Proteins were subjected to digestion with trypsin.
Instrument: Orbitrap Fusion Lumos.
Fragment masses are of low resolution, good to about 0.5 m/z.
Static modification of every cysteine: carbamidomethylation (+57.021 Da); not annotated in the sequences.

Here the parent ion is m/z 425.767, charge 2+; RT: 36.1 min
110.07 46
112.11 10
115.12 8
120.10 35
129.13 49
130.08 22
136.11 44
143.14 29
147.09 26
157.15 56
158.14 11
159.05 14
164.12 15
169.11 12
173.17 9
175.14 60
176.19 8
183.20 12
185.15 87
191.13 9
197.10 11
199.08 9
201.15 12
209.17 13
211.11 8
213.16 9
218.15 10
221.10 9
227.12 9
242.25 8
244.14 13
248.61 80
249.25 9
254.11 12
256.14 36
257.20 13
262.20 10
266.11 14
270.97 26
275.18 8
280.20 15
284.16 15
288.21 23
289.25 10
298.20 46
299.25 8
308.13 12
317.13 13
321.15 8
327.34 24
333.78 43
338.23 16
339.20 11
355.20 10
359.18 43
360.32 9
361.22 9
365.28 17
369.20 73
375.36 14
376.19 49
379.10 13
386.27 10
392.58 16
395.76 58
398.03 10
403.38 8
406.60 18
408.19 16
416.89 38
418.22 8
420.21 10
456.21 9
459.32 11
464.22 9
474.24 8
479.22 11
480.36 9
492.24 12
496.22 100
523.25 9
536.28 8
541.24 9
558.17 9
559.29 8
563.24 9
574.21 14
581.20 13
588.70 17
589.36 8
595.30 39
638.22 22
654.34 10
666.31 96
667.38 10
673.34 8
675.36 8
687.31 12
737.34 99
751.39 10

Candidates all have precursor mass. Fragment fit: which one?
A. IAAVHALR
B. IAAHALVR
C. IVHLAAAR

Pick A, IAAVHALR. b and y ions that find a matching peak: 17 for A, 13 for B and 7 for C.

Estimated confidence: very high, 99%
Marked peaks:
m/z 175.14: y1
m/z 288.21: y2
m/z 359.18: y3
m/z 496.22: y4
m/z 248.61: y4(2+)
m/z 595.30: y5
m/z 298.20: y5(2+)
m/z 666.31: y6
m/z 333.78: y6(2+)
m/z 737.34: y7
m/z 369.20: y7(2+)
m/z 185.15: b2
m/z 256.14: b3
m/z 355.20: b4
m/z 492.24: b5
m/z 563.24: b6
m/z 474.24: b5-H2O
m/z 157.15: a2 or y1-H2O
m/z 416.89: prec-H2O(2+)
m/z 110.07: imm H
m/z 360.32: y3+i
m/z 667.38: y6+i